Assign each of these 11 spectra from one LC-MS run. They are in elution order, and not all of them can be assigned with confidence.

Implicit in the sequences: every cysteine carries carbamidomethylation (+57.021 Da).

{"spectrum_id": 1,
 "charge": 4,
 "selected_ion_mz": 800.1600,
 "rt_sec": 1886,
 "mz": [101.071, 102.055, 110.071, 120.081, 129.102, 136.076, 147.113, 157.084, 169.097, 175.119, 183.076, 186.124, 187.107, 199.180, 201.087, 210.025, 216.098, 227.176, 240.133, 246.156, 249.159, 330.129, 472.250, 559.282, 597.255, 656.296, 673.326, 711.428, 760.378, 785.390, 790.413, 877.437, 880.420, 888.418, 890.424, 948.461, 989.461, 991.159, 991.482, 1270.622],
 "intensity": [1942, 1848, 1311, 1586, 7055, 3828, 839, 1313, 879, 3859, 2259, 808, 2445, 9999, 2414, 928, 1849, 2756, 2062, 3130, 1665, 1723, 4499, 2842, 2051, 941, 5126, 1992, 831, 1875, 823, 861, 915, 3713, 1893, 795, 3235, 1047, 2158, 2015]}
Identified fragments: {"199.180": "a2", "673.326": "y6", "472.250": "y4", "175.119": "y1", "888.418": "y8", "989.461": "y9", "246.156": "y2", "559.282": "y5", "227.176": "b2", "201.087": "int. EA", "183.076": "int. EA-H2O", "101.071": "imm(Q)", "216.098": "int. SQ", "102.055": "imm(E)", "656.296": "y6-NH3", "169.097": "int. PA"}
Top hit: LLDGPSTEKDLDEKKKEPAITSQNSPEAR at M+1 (confidence 0.90)
Theoretical neutral mass: 3195.6259 Da; Matched intensity: 55%; Protein's organism: Homo sapiens

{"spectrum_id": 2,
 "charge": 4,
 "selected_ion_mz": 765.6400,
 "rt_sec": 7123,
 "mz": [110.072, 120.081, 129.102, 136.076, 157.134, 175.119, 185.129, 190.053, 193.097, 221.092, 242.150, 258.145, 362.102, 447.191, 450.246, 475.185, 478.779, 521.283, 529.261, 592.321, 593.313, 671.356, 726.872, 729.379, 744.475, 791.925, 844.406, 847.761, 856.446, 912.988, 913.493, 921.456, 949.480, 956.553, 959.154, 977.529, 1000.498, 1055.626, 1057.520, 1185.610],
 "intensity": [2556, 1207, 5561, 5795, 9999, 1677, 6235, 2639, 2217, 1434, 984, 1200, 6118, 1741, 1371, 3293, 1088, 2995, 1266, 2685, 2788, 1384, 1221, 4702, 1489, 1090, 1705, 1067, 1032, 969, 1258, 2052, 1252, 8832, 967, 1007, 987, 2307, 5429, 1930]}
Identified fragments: {"157.134": "a2", "185.129": "b2", "136.076": "imm(Y)", "1057.520": "y11", "729.379": "y7", "521.283": "y5", "593.313": "y12^2", "592.321": "y6", "110.072": "imm(H)", "193.097": "int. GY-CO", "921.456": "y26^3", "1185.610": "y12", "844.406": "y8", "175.119": "y1", "221.092": "int. GY", "671.356": "y14^2", "450.246": "y4", "529.261": "y11^2", "913.493": "y18^2 isotope", "726.872": "y15-NH3^2", "120.081": "imm(F)", "791.925": "y16^2", "856.446": "y17^2", "1000.498": "y10", "242.150": "int. LQ", "912.988": "y18^2", "959.154": "y27^3"}
Top hit: ALLGYADN[Deamidated]QCKLELQGVKGGVDHAAAFGR (confidence 0.60); or ALLGYADNQ[Deamidated]CKLELQGVKGGVDHAAAFGR (confidence 0.35)
The peaks do not settle the modification site.
Protein's organism: Homo sapiens

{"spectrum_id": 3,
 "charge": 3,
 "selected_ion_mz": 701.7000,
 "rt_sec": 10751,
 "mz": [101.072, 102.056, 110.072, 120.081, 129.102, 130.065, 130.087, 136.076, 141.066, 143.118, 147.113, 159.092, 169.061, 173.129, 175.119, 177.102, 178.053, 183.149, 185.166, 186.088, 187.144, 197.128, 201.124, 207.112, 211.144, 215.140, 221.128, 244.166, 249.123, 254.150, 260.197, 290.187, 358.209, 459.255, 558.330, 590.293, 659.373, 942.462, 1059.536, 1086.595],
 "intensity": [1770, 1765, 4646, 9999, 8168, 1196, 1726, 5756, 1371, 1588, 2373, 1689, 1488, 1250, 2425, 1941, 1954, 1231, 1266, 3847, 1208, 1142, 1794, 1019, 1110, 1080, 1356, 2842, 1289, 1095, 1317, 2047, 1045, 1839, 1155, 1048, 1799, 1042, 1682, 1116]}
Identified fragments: {"120.081": "imm(F)", "129.102": "y1-H2O", "244.166": "y2", "147.113": "y1", "459.255": "y4", "659.373": "y6", "130.087": "y1-NH3", "1059.536": "y10", "221.128": "a2", "249.123": "b2", "558.330": "y5", "590.293": "b6", "358.209": "y3"}
Top hit: FTANVGIQ[Deamidated]IVGDDLTVTNPK (confidence 0.65); or FTANVGIQIVGDDLTVTNPK at M+1 (confidence 0.15); or FTAN[Deamidated]VGIQIVGDDLTVTNPK (confidence 0.05)
Protein's organism: Homo sapiens

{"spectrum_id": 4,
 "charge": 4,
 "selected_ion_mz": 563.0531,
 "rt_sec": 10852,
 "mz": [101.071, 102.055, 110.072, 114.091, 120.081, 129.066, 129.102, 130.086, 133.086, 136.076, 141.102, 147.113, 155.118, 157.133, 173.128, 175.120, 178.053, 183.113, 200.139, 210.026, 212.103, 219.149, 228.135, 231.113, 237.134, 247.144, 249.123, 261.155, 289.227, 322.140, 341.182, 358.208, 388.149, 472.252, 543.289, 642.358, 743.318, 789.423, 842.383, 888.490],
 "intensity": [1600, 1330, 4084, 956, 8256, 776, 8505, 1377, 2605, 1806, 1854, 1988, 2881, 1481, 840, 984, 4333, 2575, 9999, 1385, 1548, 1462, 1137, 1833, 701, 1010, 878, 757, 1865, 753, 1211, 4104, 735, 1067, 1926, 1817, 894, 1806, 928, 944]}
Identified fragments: {"200.139": "a2", "129.102": "y1-H2O", "120.081": "imm(F)", "358.208": "y3", "110.072": "imm(H)", "147.113": "y1", "543.289": "y5", "642.358": "y6", "789.423": "y7", "101.071": "imm(Q)", "212.103": "int. NP", "219.149": "int. VF-CO", "130.086": "y1-NH3", "102.055": "imm(E)", "341.182": "y3-NH3", "228.135": "b2", "472.252": "y4", "247.144": "int. VF", "888.490": "y8", "261.155": "y2", "237.134": "int. HV"}
Top hit: NIQFEAFHVFKVFVANPNK (confidence 0.99)
Theoretical neutral mass: 2248.1793 Da; Matched intensity: 65%; Protein's organism: Homo sapiens

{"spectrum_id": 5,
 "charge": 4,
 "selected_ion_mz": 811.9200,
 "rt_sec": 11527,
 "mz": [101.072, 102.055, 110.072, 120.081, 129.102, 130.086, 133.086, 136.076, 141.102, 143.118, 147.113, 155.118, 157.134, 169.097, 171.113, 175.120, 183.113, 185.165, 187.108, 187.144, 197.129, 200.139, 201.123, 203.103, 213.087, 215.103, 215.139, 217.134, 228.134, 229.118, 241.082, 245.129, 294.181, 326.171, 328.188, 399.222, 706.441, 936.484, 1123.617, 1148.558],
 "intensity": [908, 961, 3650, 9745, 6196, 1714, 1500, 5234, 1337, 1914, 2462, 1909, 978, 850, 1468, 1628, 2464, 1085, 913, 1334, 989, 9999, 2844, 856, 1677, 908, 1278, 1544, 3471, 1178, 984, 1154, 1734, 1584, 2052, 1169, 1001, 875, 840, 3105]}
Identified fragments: {"200.139": "a2", "120.081": "imm(F)", "129.102": "y1-H2O", "136.076": "imm(Y)", "110.072": "imm(H)", "228.134": "b2", "1148.558": "y10", "147.113": "y1", "143.118": "int. LG-CO", "294.181": "y2", "130.086": "y1-NH3", "213.087": "int. PD", "171.113": "int. LG", "187.144": "int. TI-CO", "215.139": "int. TI", "197.129": "int. TI-H2O", "102.055": "imm(E)", "187.108": "int. SV", "101.072": "imm(Q)", "936.484": "y8", "169.097": "int. SV-H2O"}
Top hit: NIETIINTFHQYSVKLGHPDTLNQGEFK at M+1 (confidence 0.60)

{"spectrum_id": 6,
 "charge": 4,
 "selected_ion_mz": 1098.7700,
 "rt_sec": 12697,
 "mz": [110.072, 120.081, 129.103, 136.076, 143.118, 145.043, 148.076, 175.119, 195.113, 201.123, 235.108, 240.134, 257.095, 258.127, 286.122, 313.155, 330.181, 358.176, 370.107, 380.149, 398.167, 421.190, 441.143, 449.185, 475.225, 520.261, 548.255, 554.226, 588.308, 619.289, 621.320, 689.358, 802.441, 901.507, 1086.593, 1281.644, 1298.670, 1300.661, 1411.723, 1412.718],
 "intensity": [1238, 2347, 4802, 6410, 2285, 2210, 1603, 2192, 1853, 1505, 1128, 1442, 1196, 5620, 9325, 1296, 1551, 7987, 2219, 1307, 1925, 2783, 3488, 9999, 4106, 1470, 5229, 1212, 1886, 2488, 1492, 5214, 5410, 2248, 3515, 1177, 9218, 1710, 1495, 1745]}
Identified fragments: {"1298.670": "y12", "136.076": "imm(Y)", "802.441": "y7", "689.358": "y6", "475.225": "y4", "1086.593": "y10", "120.081": "imm(F)", "901.507": "y8", "175.119": "y1", "398.167": "int. PDGQ", "588.308": "y5", "1281.644": "y12-NH3"}
Top hit: [Acetyl]-LCYVALDFEQEMATVASSSSLEKSYELPDGQVITIGNER (confidence 0.55)

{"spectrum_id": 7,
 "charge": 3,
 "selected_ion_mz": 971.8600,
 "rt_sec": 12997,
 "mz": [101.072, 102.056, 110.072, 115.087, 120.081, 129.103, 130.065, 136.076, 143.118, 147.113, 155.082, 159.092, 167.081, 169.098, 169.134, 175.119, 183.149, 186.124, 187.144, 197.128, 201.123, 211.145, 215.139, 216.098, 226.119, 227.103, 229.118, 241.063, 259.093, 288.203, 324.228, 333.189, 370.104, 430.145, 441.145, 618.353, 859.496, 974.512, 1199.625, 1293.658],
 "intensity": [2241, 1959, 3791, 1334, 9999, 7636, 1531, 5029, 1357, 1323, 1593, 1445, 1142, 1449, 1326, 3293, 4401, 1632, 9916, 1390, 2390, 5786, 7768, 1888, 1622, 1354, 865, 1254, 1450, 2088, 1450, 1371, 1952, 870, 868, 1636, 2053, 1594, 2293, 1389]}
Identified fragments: {"120.081": "imm(F)", "187.144": "a2", "215.139": "b2", "175.119": "y1", "1199.625": "y11", "101.072": "imm(Q)", "859.496": "y8", "618.353": "y6", "974.512": "y9", "324.228": "int. IIP", "197.128": "b2-H2O", "333.189": "y3"}
Top hit: TIIPLISQCTPKVDFPQDQLTALTGR at M+1 (confidence 0.85)
Theoretical neutral mass: 2911.5477 Da; Matched intensity: 43%; Protein's organism: Homo sapiens

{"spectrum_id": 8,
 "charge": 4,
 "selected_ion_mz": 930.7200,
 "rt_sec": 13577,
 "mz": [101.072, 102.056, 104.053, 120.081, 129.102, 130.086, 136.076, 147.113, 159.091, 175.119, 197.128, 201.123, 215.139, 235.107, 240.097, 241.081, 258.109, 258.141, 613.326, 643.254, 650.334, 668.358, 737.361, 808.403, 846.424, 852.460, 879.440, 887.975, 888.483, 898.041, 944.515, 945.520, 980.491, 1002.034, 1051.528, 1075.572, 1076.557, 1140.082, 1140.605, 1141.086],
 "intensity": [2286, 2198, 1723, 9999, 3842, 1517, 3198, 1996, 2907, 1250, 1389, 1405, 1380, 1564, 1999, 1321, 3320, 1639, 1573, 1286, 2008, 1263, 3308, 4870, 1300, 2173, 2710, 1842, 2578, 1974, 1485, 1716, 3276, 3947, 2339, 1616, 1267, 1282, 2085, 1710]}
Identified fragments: {"120.081": "imm(F)", "808.403": "y8", "129.102": "y1-H2O", "737.361": "y7", "136.076": "imm(Y)", "101.072": "imm(Q)", "102.056": "a1", "650.334": "y6", "147.113": "y1", "104.053": "imm(M)", "258.141": "y2-H2O", "613.326": "b5", "130.086": "y1-NH3", "215.139": "a2"}
Top hit: EIVRDIKEKLCYVALDFEQEMAMVASSSSLEK at M+1 (confidence 0.60)

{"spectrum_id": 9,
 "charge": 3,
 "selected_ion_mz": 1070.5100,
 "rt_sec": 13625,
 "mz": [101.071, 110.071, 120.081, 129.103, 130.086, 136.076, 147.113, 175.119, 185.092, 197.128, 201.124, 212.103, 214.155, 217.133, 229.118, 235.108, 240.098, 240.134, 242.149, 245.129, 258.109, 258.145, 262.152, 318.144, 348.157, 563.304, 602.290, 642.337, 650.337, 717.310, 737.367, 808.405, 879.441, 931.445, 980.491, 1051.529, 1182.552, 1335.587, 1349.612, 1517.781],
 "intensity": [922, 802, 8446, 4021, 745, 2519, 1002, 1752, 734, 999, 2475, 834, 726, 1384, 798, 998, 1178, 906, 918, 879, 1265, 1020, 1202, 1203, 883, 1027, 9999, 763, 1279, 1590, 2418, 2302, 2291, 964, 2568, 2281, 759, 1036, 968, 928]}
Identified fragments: {"120.081": "imm(F)", "129.103": "y1-H2O", "136.076": "imm(Y)", "201.124": "a2", "737.367": "y7", "808.405": "y8", "879.441": "y9", "650.337": "y6", "563.304": "y5", "258.145": "y2-H2O", "147.113": "y1", "101.071": "imm(Q)", "229.118": "b2", "130.086": "y1-NH3"}
Top hit: DIKEKLCYVALDFEQEM[Oxidation]AMAASSSSLEK (confidence 0.55); or DIKEKLCYVALDFEQEMAM[Oxidation]AASSSSLEK (confidence 0.35)
The peaks do not settle the modification site.
Protein's organism: Homo sapiens

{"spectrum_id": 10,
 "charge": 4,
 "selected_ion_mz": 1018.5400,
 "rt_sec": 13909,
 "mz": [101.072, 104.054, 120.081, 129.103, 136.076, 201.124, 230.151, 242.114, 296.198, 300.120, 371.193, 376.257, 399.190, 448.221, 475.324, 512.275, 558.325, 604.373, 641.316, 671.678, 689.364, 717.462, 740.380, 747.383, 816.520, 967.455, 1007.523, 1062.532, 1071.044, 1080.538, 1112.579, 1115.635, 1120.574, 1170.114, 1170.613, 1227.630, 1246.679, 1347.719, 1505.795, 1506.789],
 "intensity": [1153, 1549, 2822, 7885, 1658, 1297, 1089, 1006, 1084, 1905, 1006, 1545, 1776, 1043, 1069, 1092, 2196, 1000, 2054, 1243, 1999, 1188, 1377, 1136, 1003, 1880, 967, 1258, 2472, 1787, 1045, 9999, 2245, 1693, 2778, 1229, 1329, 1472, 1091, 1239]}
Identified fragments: {"1115.635": "y10", "129.103": "y1-H2O", "120.081": "imm(F)", "1170.613": "b20^2 isotope", "1071.044": "b18^2", "1120.574": "b19^2", "558.325": "y10^2", "641.316": "int. PSDVLE", "689.364": "b6", "300.120": "int. PSD", "967.455": "b8", "1080.538": "b9", "399.190": "int. PSDV", "1170.114": "b20^2", "136.076": "imm(Y)", "104.054": "imm(M)", "376.257": "y3", "1347.719": "y12", "1246.679": "y11", "201.124": "int. LS", "1062.532": "b9-H2O", "671.678": "b17^3", "1506.789": "y14 isotope", "717.462": "y6", "101.072": "imm(Q)", "747.383": "b19^3", "512.275": "int. PSDVL", "1505.795": "y14", "230.151": "int. TK", "475.324": "y4", "448.221": "b4", "816.520": "y7", "604.373": "y5"}
Top hit: GFKDQIYDIFQKLNSNTQVVLLSATMPSDVLEVTKK at M+1 (confidence 0.85)
Theoretical neutral mass: 4069.1446 Da; Matched intensity: 90%; Protein's organism: Homo sapiens

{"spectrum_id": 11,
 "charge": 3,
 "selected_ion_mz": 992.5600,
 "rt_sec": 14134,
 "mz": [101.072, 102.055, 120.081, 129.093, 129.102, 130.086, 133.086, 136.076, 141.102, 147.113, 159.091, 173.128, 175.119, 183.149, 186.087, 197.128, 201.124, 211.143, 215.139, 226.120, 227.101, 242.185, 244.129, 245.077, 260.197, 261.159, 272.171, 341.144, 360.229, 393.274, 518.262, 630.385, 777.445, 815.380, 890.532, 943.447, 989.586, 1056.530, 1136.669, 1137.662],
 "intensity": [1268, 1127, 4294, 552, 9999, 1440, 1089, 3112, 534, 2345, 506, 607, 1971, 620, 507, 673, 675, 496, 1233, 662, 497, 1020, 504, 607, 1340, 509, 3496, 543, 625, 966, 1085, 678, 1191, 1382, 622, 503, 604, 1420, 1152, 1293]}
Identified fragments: {"129.102": "y1-H2O", "120.081": "imm(F)", "147.113": "y1", "130.086": "y1-NH3", "1056.530": "b10", "815.380": "b8", "260.197": "y2", "1137.662": "y10 isotope", "101.072": "imm(Q)", "777.445": "y7", "1136.669": "y10", "102.055": "imm(E)", "242.185": "b2", "630.385": "y6", "360.229": "int. LFV", "890.532": "y8", "989.586": "y9", "141.102": "b3-H2O^2", "943.447": "b9"}
Top hit: KLGGSQEDQIKNAIDKLFVLFGAEILK at M+1 (confidence 0.90)
Theoretical neutral mass: 2973.6539 Da; Matched intensity: 61%; Protein's organism: Homo sapiens

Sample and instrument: Source organism: Homo sapiens. Sample conditions: material: peripheral blood mononuclear cells; treatment: inflammatory stimulation plus dexamethasone; extract: cytoplasmic proteins. Enzymatic digestion was performed using trypsin. Fragmentation type: HCD.